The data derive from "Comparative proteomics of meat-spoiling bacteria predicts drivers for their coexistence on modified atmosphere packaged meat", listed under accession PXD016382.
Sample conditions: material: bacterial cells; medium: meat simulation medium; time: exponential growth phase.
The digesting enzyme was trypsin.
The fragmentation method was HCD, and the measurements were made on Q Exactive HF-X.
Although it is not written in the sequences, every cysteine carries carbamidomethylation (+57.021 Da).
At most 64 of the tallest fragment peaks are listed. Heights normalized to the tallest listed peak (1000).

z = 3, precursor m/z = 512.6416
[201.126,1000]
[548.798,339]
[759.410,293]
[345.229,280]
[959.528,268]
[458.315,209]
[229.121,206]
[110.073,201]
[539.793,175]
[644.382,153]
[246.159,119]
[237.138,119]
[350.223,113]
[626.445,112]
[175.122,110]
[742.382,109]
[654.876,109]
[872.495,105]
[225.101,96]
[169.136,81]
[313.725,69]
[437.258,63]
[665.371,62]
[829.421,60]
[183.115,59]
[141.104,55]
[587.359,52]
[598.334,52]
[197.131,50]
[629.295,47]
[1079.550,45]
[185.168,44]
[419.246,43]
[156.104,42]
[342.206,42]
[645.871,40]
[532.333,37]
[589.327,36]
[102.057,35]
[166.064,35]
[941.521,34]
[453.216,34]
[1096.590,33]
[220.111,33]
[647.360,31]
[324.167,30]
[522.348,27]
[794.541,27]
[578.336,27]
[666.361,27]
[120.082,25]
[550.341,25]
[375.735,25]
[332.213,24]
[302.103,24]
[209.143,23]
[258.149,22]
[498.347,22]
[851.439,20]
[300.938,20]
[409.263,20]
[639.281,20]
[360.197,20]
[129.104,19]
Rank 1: DLRDELPAPLLRK (0.90)
Calculated mass: 1534.8831 Da
Explained intensity: 28%
Backbone bonds with an ion: 4 of 12
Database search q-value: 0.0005
Observed mass: 1534.903 Da
Order not fixed by the main ion series: D1-L2, R3-E5, P7-A8, P9-K13
Labelled peaks:
[201.126,1000] a2
[548.798,339] ?
[759.410,293] ?
[345.229,280] ?
[959.528,268] ?
[458.315,209] ?
[229.121,206] b2
[110.073,201] ?
[539.793,175] ?
[644.382,153] ?
[246.159,119] ?
[237.138,119] ?
[350.223,113] ?
[626.445,112] y5
[175.122,110] ?
[742.382,109] b6
[654.876,109] ?
[872.495,105] ?
[225.101,96] ?
[169.136,81] ?
[313.725,69] y5++
[437.258,63] ?
[665.371,62] ?
[829.421,60] ?
[183.115,59] ?
[141.104,55] ?
[587.359,52] ?
[598.334,52] ?
[197.131,50] ?
[629.295,47] b5
[1079.550,45] ?
[185.168,44] ?
[419.246,43] ?
[156.104,42] ?
[342.206,42] ?
[645.871,40] ?
[532.333,37] ?
[589.327,36] ?
[102.057,35] imm(E)
[166.064,35] ?
[941.521,34] ?
[453.216,34] ?
[1096.590,33] ?
[220.111,33] ?
[647.360,31] ?
[324.167,30] ?
[522.348,27] ?
[794.541,27] y7
[578.336,27] ?
[666.361,27] ?
[120.082,25] ?
[550.341,25] ?
[375.735,25] ?
[332.213,24] ?
[302.103,24] ?
[209.143,23] ?
[258.149,22] ?
[498.347,22] ?
[851.439,20] ?
[300.938,20] ?
[409.263,20] ?
[639.281,20] ?
[360.197,20] ?
[129.104,19] y1-H2O